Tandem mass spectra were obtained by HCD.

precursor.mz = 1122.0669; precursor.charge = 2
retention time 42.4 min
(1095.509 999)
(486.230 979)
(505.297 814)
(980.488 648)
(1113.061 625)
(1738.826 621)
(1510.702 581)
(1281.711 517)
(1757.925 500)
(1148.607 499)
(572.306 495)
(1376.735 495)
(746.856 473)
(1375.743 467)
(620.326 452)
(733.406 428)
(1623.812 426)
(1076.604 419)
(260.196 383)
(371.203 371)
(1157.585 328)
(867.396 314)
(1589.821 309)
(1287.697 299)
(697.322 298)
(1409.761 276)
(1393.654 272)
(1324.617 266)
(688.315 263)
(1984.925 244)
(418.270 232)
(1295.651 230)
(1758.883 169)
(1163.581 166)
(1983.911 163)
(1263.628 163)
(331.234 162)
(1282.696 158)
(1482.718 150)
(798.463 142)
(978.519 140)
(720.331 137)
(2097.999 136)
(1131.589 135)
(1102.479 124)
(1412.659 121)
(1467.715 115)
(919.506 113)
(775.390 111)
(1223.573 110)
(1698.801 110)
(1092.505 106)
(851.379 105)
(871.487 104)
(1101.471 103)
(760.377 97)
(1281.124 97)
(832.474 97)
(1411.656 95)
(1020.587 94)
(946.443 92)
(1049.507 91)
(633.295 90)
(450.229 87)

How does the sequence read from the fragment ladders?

The precursor m/z of 1122.0669 at charge 2+ translates to a neutral mass of 2242.119 Da.

The y ladder begins at 19.018 (water plus a proton) and is read from the C-terminus:
y2 260.196: +241.178 = possibly K + L/I
y3 331.234: +71.038 = A
y4 418.270: +87.036 = S
y5 505.297: +87.027 = S
y6 620.326: +115.029 = D
y7 733.406: +113.080 = L/I
y8 832.474: +99.068 = V
y9 919.506: +87.032 = S
y11 1148.607: +229.101 = possibly Q + T
y12 1263.628: +115.021 = D
From the final y ion to the whole peptide (MH+): 979.50 = a gap of unknown composition

b series, N-terminal end first, starting from the mass of a proton (1.007):
b 371.203: +370.196 = a gap of unknown composition
b 486.230: +115.027 = D
b 633.295: +147.065 = F
b 720.331: +87.036 = S
b 867.396: +147.065 = F
b 980.488: +113.092 = L/I
b 1095.509: +115.021 = D
b 1223.573: +128.064 = Q
b 1324.617: +101.044 = T
b 1411.656: +87.039 = S
b 1623.812: +212.156 = possibly L/I + V
b 1738.826: +115.014 = D
b 1983.911: +245.085 = possibly M + N
Remainder from the last b ion to MH+ minus water: 241.20 = a gap of unknown composition

Together the steps give [370.196 Da]DFSFLDQTSVLDSSA[241.178 Da], with each open stretch written as its mass. Leu and Ile weigh the same, so both are written L.

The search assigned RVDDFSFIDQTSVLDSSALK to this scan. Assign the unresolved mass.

370.196 Da is RVD, whose residues add up to 370.196.
241.178 Da is LK, whose residues add up to 241.179.
Whole peptide: calculated 2242.112 Da, measured 2242.119.

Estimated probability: 0.99
Labelled peaks: b9 = 1095.509, b4 = 486.230, y5 = 505.297, b8 = 980.488, prec-H2O²⁺ = 1113.061, b15 = 1738.826, b13 = 1510.702, y16 = 1757.925, y11 = 1148.607, y13 = 1376.735, b13-H2O²⁺ = 746.856, y6 = 620.326, y7 = 733.406, b14 = 1623.812, y2 = 260.196, b3 = 371.203, b7 = 867.396, b12-H2O²⁺ = 697.322, b12-H2O = 1393.654, b11 = 1324.617, b18 13C = 1984.925, y4 = 418.270, b18 = 1983.911, y12 = 1263.628, y3 = 331.234, a13 = 1482.718, b6 = 720.331, y11-NH3 = 1131.589, b12 13C = 1412.659, y9 = 919.506, b10 = 1223.573, y8 = 832.474, b12 = 1411.656, b5 = 633.295